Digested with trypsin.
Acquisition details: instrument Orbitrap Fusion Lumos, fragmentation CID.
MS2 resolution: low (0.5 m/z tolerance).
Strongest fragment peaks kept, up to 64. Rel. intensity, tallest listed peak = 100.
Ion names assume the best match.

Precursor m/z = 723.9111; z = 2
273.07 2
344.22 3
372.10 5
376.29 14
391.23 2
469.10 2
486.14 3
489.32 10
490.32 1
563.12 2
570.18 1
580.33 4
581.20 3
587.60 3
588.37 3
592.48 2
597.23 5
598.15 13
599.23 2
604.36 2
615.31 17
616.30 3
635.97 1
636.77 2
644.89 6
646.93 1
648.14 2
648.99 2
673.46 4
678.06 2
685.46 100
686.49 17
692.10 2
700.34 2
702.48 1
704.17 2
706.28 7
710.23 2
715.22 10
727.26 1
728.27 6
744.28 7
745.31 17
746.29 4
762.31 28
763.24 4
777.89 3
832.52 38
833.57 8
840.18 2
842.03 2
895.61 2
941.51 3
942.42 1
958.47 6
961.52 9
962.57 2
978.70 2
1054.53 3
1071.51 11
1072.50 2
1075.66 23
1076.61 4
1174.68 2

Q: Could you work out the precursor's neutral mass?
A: 1445.808 Da [(m/z − 1.00728) × 2].

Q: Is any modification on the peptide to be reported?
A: Yes. To be listed: a TMT 6/10/11-plex tag on K11.

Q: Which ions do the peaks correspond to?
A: a4 at 344.22, b4 at 372.10, y1 at 376.29, b5-NH3 at 469.10, b5 at 486.14, y2 at 489.32, y2 13C at 490.32, b6-H2O at 597.23, b6-NH3 at 598.15, b6-NH3 13C at 599.23, b6 at 615.31, b6 13C at 616.30, y9²⁺ at 644.89, y4 at 685.46, y4 13C at 686.49, p-H2O²⁺ at 715.22, b7-H2O at 744.28, b7-NH3 at 745.31, b7-NH3 13C at 746.29, b7 at 762.31, b7 13C at 763.24, y5 at 832.52, y5 13C at 833.57, b9-NH3 at 941.51, b9-NH3 13C at 942.42, b9 at 958.47, y6 at 961.52, y6 13C at 962.57, b10-NH3 at 1054.53, b10 at 1071.51, b10 13C at 1072.50, y7 at 1075.66, y7 13C at 1076.61

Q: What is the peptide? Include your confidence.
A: SANVNEFPVLK(tmt)
Confidence: near certain

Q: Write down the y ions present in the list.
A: y1, y2, y4, y5, y6, y7 and y9.